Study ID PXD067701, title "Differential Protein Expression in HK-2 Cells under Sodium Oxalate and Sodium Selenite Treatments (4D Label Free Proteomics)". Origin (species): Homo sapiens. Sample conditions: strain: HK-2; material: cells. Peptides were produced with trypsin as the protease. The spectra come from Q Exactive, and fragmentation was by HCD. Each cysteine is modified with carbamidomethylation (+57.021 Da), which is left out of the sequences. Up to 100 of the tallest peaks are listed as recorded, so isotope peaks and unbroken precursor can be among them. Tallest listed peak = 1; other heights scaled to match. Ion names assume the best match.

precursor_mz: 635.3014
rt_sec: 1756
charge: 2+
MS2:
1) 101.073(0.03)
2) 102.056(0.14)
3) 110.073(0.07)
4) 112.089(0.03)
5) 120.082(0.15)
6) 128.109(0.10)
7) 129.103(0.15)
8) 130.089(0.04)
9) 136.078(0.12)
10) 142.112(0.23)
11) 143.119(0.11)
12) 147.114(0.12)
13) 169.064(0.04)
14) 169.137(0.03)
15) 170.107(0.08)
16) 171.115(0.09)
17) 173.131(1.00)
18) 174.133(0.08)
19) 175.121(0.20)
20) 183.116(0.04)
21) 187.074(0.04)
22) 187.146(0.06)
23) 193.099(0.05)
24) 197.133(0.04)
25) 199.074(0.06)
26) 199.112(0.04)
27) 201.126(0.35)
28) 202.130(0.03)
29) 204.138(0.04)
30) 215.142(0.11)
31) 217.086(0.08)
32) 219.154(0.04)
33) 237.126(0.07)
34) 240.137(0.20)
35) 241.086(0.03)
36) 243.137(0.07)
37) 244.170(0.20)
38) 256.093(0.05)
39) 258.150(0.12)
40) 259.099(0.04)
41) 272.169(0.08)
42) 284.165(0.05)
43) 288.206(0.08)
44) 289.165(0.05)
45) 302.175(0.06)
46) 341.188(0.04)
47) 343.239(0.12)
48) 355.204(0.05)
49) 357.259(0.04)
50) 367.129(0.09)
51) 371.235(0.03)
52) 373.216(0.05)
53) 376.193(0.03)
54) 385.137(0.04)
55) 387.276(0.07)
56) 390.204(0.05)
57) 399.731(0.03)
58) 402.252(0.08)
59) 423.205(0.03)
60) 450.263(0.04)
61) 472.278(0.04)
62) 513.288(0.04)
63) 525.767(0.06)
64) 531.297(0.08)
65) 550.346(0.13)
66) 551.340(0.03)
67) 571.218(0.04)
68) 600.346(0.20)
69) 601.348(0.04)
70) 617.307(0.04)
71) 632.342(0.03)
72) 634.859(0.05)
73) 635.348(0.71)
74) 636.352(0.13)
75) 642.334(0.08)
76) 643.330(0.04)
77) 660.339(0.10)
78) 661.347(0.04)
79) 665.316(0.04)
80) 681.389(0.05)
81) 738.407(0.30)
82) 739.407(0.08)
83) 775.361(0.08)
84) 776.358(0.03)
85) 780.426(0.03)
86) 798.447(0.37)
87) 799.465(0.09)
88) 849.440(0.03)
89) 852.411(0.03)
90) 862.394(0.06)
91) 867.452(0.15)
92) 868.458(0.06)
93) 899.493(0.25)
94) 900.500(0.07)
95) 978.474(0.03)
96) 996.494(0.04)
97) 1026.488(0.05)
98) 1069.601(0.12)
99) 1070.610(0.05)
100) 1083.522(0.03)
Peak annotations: 102.056 = a1; 112.089 = R-17 immonium; 136.078 = Y immonium; 169.064 = b2-18; 175.121 = y1; 187.074 = b2; 256.093 = b3-18; 288.206 = y2; 385.137 = b4-18; 387.276 = y3; 550.346 = y4; 681.389 = y5; 738.407 = y6; 739.407 = y6 13C; 849.440 = y7-18; 867.452 = y7; 868.458 = y7 13C; 978.474 = y8-18; 996.494 = y8; 1083.522 = y9
Interpretation: EGSEEGMYVLR (confidence 0.99)
Chemical formula: C53H84N14O20S
Error: +13.8 ppm
Matched intensity: 18%
Source protein: Tyrosine-protein kinase JAK1 (JAK1, P23458)
Species: Homo sapiens
Measured neutral mass: 1268.588 Da
Residues whose order the peaks leave open: E1-G2